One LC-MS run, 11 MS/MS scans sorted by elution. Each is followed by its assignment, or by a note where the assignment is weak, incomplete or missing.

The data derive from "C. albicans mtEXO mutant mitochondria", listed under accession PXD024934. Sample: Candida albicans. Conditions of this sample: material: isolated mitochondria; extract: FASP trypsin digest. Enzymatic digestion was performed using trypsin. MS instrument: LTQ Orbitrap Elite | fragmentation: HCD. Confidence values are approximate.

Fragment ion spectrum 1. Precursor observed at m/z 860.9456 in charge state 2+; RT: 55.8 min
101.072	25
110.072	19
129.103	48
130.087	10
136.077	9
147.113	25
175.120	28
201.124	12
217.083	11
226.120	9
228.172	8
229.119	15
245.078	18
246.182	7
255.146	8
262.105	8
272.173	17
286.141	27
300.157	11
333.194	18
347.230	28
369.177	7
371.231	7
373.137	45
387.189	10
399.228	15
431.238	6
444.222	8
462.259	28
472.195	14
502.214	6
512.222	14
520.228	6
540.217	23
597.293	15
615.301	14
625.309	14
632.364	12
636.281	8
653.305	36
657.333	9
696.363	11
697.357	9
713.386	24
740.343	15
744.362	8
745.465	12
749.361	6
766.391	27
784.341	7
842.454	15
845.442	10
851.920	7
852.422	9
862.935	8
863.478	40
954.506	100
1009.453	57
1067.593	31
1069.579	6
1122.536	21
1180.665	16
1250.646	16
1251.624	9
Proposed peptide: SNSNHLIPLSPEQQR isolated at M+1, 0.99
Cleavages seen: 7 of 14
Taxon: Candida albicans
Measured neutral mass: 1719.877 Da (M+1 peak)
Assigned peaks: 175.120 [y1]; 431.238 [y3]; 657.333 [y5]; 744.362 [y6]; 954.506 [y8]; 1067.593 [y9]; 1180.665 [y10]; 540.217 [b5]; 653.305 [b6]; 766.391 [b7]; 636.281 [b6-NH3]; 749.361 [b7-NH3]; 845.442 [b8-H2O]; 512.222 [a5]; 625.309 [a6]; 851.920 [p-NH3²⁺]; 101.072 [Imm-Q]; 110.072 [Imm-H]; 852.422 [p-NH3²⁺ iso1]

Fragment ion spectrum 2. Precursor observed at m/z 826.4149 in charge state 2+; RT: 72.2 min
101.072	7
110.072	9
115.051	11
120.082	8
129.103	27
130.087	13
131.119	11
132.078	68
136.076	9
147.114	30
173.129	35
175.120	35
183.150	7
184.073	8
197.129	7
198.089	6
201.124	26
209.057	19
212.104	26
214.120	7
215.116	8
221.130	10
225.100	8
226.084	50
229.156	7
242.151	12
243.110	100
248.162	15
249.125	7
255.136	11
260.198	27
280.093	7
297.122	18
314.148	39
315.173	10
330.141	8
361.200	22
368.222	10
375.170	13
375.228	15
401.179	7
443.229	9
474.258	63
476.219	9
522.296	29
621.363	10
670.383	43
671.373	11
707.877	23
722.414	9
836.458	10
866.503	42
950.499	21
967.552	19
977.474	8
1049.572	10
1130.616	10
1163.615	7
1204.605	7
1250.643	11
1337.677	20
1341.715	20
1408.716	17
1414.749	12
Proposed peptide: NQASSNVNNTVFDIK isolated at M+1, 0.99
Cleavages seen: 13 of 14
Taxon: Candida albicans
Measured neutral mass: 1650.815 Da (M+1 peak)
Assigned peaks: 147.114 [y1]; 260.198 [y2]; 375.228 [y3]; 522.296 [y4]; 621.363 [y5]; 722.414 [y6]; 836.458 [y7]; 950.499 [y8]; 1049.572 [y9]; 1163.615 [y10]; 1250.643 [y11]; 1337.677 [y12]; 1408.716 [y13]; 243.110 [b2]; 314.148 [b3]; 401.179 [b4]; 129.103 [y1-H2O]; 130.087 [y1-NH3]; 225.100 [b2-H2O]; 226.084 [b2-NH3]; 297.122 [b3-NH3]; 215.116 [a2]; 330.141 [internal-NNT]; 101.072 [Imm-Q]; 120.082 [Imm-F]

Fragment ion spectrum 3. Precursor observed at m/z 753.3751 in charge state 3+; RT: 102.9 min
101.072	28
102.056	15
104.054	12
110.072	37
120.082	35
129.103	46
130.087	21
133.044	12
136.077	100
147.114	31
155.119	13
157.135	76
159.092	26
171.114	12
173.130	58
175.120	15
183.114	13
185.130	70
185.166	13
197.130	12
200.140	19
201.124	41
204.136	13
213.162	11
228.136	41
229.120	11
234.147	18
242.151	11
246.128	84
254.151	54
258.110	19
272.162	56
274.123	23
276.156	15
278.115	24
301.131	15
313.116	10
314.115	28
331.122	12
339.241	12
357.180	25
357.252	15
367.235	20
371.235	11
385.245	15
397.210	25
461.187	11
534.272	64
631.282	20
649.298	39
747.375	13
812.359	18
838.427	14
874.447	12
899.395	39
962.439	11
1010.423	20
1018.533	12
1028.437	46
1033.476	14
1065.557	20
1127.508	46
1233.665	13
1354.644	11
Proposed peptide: LASIVQEYNIVESYN(deam)HYSK, 0.99
Error: +5.8 ppm
Cleavages seen: 14 of 18
Taxon: Candida albicans
Measured neutral mass: 2257.103 Da
Assigned peaks: 147.114 [y1]; 234.147 [y2]; 397.210 [y3]; 534.272 [y4]; 649.298 [y5]; 812.359 [y6]; 899.395 [y7]; 1028.437 [y8]; 1127.508 [y9]; 1354.644 [y11]; 185.130 [b2]; 272.162 [b3]; 385.245 [b4]; 1018.533 [b9]; 129.103 [y1-H2O]; 130.087 [y1-NH3]; 631.282 [y5-H2O]; 1010.423 [y8-H2O]; 254.151 [b3-H2O]; 367.235 [b4-H2O]; 157.135 [a2]; 357.252 [a4]; 747.375 [p-H2O³⁺]; 173.130 [internal-SI-CO]; 183.114 [internal-SI-H2O]; 185.166 [internal-IV-CO]; 200.140 [internal-VQ-CO]; 201.124 [internal-SI]; 213.162 [internal-IV]; 228.136 [internal-VQ]; 229.120 [internal-VE]; 258.110 [internal-QE]; 278.115 [internal-YN]; 301.131 [internal-HY]; 357.180 [internal-VQE]; 101.072 [Imm-Q]; 102.056 [Imm-E]; 110.072 [Imm-H]; 136.077 [Imm-Y]

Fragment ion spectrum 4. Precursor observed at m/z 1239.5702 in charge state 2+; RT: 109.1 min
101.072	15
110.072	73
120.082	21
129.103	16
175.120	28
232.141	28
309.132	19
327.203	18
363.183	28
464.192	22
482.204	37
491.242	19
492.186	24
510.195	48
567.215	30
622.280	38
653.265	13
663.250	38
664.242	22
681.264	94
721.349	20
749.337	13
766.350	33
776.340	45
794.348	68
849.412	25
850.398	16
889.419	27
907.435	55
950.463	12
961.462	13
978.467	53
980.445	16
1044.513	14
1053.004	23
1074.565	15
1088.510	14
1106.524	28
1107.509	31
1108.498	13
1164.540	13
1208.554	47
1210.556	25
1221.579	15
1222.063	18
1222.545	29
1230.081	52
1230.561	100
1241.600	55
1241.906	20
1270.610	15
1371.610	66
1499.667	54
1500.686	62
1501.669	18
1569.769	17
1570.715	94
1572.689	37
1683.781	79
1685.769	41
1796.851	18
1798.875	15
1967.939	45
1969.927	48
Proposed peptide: EGGEHGNILAQYTEEQVMQMGR isolated at M+1, 0.99
Cleavages seen: 18 of 21
Taxon: Candida albicans
Measured neutral mass: 2477.126 Da (M+1 peak)
Assigned peaks: 175.120 [y1]; 232.141 [y2]; 363.183 [y3]; 491.242 [y4]; 622.280 [y5]; 721.349 [y6]; 849.412 [y7]; 1107.509 [y9]; 1208.554 [y10]; 1371.610 [y11]; 1570.715 [y13]; 1683.781 [y14]; 1796.851 [y15]; 1967.939 [y17]; 1053.004 [y18²⁺]; 510.195 [b5]; 567.215 [b6]; 681.264 [b7]; 794.348 [b8]; 907.435 [b9]; 978.467 [b10]; 1106.524 [b11]; 1499.667 [b14]; 492.186 [b5-H2O]; 663.250 [b7-H2O]; 664.242 [b7-NH3]; 776.340 [b8-H2O]; 889.419 [b9-H2O]; 1088.510 [b11-H2O]; 482.204 [a5]; 653.265 [a7]; 766.350 [a8]; 1230.081 [p-H2O²⁺]; 1230.561 [p-NH3²⁺]; 309.132 [internal-HGN]; 101.072 [Imm-Q]; 110.072 [Imm-H]

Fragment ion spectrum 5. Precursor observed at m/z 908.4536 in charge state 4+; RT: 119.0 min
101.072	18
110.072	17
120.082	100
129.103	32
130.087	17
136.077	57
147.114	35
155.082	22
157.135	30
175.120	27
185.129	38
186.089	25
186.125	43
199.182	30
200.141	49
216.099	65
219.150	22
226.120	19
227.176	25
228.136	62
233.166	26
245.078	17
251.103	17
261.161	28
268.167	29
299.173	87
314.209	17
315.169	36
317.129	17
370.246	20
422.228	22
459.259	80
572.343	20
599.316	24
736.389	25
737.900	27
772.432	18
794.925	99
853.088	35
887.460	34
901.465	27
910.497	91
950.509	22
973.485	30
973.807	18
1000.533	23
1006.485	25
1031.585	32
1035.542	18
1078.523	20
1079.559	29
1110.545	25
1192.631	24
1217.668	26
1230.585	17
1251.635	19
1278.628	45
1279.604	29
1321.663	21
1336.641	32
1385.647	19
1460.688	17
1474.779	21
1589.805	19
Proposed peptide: IANVSQVFVDPDC(cam)DKPIRDTESQ(deam)IAEELPNTK isolated at M+1, 0.50 / IANVSQVFVDPDC(cam)DKPIRDTESQIAEELPNTK isolated at M+2, 0.30 / IANVSQ(deam)VFVDPDC(cam)DKPIRDTESQIAEELPNTK isolated at M+1, 0.05
A deamidated peptide is hard to tell from a heavier isotope of the unmodified one.
Taxon: Candida albicans
Measured neutral mass: 3629.785 Da (M+1 peak)
Assigned peaks for the first candidate: 147.114 [y1]; 459.259 [y4]; 572.343 [y5]; 901.465 [y8]; 1035.542 [y18²⁺]; 1230.585 [y21²⁺]; 853.088 [y22³⁺]; 1336.641 [y23²⁺]; 1006.485 [y26³⁺]; 185.129 [b2]; 299.173 [b3]; 129.103 [y1-H2O]; 130.087 [y1-NH3]; 157.135 [a2]; 315.169 [internal-VSQ]; 101.072 [Imm-Q]; 120.082 [Imm-F]

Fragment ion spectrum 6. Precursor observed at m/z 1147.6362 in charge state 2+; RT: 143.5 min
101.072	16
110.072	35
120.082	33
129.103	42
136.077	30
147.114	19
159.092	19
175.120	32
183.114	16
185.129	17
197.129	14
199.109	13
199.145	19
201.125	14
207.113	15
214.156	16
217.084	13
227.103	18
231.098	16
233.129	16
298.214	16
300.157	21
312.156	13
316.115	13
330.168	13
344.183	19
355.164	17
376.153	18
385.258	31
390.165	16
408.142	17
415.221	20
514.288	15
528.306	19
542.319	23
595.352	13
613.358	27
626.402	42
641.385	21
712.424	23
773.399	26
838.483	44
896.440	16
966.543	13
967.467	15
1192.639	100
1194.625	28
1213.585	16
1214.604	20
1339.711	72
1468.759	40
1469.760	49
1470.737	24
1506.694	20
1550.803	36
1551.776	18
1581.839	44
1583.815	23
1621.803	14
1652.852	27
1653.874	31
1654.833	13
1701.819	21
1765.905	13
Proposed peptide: VVVTELALEFPEQPDLQPIR isolated at M+1, 0.99
Cleavages seen: 13 of 19
Taxon: Candida albicans
Measured neutral mass: 2293.258 Da (M+1 peak)
Assigned peaks: 175.120 [y1]; 385.258 [y3]; 626.402 [y5]; 838.483 [y7]; 966.543 [y8]; 1192.639 [y10]; 1339.711 [y11]; 1468.759 [y12]; 1581.839 [y13]; 199.145 [b2]; 298.214 [b3]; 528.306 [b5]; 641.385 [b6]; 712.424 [b7]; 312.156 [internal-VTE-H2O]; 330.168 [internal-VTE]; 344.183 [internal-TEL]; 355.164 [internal-PEQ]; 415.221 [internal-TELA]; 101.072 [Imm-Q]; 120.082 [Imm-F]; 1469.760 [y12 iso1]

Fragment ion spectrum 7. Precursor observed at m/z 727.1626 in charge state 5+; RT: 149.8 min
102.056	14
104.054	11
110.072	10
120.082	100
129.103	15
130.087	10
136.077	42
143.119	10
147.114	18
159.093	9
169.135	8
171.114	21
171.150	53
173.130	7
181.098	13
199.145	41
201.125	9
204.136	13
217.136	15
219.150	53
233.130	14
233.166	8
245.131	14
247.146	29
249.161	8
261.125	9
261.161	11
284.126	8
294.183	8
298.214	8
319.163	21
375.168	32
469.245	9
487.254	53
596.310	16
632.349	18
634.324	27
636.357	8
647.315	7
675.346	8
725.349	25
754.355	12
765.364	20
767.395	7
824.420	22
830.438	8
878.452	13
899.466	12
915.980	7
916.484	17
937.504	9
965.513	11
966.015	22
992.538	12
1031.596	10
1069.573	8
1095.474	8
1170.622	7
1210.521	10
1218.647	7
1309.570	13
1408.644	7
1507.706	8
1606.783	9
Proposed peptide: VVVADIDHTNNDVDVPYNIEGYPTLLMFPAN(deam)GK, 0.90
Error: +5.9 ppm
Cleavages seen: 12 of 32
Taxon: Candida albicans
Measured neutral mass: 3630.777 Da
Assigned peaks: 147.114 [y1]; 204.136 [y2]; 319.163 [y3]; 487.254 [y5]; 634.324 [y6]; 765.364 [y7]; 878.452 [y8]; 199.145 [b2]; 298.214 [b3]; 647.315 [b12²⁺]; 1507.706 [b14]; 754.355 [b14²⁺]; 1606.783 [b15]; 129.103 [y1-H2O]; 130.087 [y1-NH3]; 171.150 [a2]; 143.119 [internal-VA-CO]; 171.114 [internal-VA]; 217.136 [internal-LM-CO]; 233.130 [internal-PY-CO]; 245.131 [internal-LM]; 261.125 [internal-PY]; 284.126 [internal-PAN(deam)]; 375.168 [internal-PYN]; 102.056 [Imm-E]; 104.054 [Imm-M]; 110.072 [Imm-H]; 120.082 [Imm-F]; 136.077 [Imm-Y]

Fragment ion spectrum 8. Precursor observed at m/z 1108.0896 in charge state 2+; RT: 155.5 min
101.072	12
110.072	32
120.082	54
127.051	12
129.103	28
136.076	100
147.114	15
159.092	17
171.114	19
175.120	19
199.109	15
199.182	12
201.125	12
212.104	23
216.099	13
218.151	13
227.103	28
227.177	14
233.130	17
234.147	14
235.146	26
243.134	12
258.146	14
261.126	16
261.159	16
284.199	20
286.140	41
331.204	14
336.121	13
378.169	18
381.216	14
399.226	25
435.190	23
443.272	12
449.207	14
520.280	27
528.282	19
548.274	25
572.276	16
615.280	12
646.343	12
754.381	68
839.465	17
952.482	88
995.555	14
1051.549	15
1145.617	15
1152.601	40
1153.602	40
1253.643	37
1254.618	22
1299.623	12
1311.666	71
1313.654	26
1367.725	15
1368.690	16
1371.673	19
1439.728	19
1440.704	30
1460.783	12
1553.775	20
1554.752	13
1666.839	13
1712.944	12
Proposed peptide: YVDGIILGAPYVPTPEFFSK isolated at M+2, 0.98
Cleavages seen: 12 of 19
Taxon: Candida albicans
Measured neutral mass: 2214.165 Da (M+2 peak)
Assigned peaks: 147.114 [y1]; 234.147 [y2]; 381.216 [y3]; 528.282 [y4]; 754.381 [y6]; 952.482 [y8]; 1051.549 [y9]; 1311.666 [y11]; 1439.728 [y13]; 378.169 [b3]; 435.190 [b4]; 548.274 [b5]; 129.103 [y1-H2O]; 235.146 [a2]; 520.280 [a5]; 284.199 [internal-GII]; 286.140 [internal-DGI]; 399.226 [internal-DGII]; 572.276 [internal-PTPEF]; 120.082 [Imm-F]; 136.076 [Imm-Y]

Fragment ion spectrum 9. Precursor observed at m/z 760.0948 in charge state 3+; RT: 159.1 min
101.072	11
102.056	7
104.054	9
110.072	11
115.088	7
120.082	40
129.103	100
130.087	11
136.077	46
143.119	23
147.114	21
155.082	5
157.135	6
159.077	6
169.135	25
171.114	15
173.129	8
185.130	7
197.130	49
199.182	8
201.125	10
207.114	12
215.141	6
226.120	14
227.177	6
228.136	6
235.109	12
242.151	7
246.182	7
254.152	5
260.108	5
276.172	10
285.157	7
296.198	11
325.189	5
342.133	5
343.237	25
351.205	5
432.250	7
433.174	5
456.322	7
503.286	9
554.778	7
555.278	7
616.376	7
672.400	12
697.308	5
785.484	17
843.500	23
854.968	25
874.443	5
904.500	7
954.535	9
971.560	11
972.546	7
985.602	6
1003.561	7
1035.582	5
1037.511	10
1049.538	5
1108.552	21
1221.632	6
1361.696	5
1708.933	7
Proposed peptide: YALYRPSADALASIISELPVK isolated at M+1, 0.99
Cleavages seen: 11 of 20
Measured neutral mass: 2277.263 Da (M+1 peak)
Assigned peaks: 147.114 [y1]; 246.182 [y2]; 343.237 [y3]; 456.322 [y4]; 672.400 [y6]; 785.484 [y7]; 985.602 [y9]; 235.109 [b2]; 1037.511 [b9]; 1108.552 [b10]; 554.778 [b10²⁺]; 1221.632 [b11]; 129.103 [y1-H2O]; 130.087 [y1-NH3]; 1361.696 [b13-H2O]; 207.114 [a2]; 555.278 [internal-PSADAL]; 102.056 [Imm-E]; 136.077 [Imm-Y]

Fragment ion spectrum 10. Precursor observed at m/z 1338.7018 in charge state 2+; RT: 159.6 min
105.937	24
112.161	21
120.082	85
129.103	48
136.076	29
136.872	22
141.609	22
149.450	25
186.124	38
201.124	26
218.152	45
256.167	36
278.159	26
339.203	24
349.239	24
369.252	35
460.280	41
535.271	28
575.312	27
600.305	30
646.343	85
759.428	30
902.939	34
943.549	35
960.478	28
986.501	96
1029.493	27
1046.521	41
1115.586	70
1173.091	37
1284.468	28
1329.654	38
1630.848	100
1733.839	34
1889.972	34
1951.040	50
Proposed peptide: LAFN(deam)GVGKEEPNFTEVALIADEIAK, 0.85
Error: +7.3 ppm
Cleavages seen: 10 of 24
Taxon: Candida albicans
Measured neutral mass: 2675.389 Da
Assigned peaks: 218.152 [y2]; 460.280 [y4]; 575.312 [y5]; 646.343 [y6]; 759.428 [y7]; 943.549 [y9]; 1630.848 [y15]; 1115.586 [y21²⁺]; 1173.091 [y22²⁺]; 1046.521 [b10]; 1733.839 [b16]; 902.939 [b17²⁺]; 129.103 [y1-H2O]; 201.124 [y2-NH3]; 1029.493 [b10-NH3]; 186.124 [internal-GK]; 369.252 [internal-ALIA]; 120.082 [Imm-F]

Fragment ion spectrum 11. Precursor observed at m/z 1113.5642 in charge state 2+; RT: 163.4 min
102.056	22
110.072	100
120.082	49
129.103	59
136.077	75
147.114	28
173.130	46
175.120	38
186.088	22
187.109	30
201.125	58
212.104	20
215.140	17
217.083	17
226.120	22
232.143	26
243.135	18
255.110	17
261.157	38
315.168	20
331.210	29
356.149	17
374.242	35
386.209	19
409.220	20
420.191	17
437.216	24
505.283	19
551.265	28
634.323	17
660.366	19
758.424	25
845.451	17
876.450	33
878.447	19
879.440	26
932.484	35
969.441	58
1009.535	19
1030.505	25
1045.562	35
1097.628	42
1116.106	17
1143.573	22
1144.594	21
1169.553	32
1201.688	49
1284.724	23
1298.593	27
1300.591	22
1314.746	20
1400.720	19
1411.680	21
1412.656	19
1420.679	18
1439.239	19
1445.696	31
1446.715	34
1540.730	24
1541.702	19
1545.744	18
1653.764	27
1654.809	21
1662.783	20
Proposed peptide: SIGQSVLEIESIGYDEMLGGK isolated at M+1, 0.99
Cleavages seen: 12 of 20
Taxon: Candida albicans
Measured neutral mass: 2225.114 Da (M+1 peak)
Assigned peaks: 147.114 [y1]; 261.157 [y3]; 374.242 [y4]; 505.283 [y5]; 634.323 [y6]; 969.441 [y9]; 1169.553 [y11]; 1298.593 [y12]; 1411.680 [y13]; 1540.730 [y14]; 201.125 [b2]; 386.209 [b4]; 129.103 [y1-H2O]; 187.109 [y2-NH3]; 173.130 [a2]; 315.168 [internal-QSV]; 102.056 [Imm-E]; 136.077 [Imm-Y]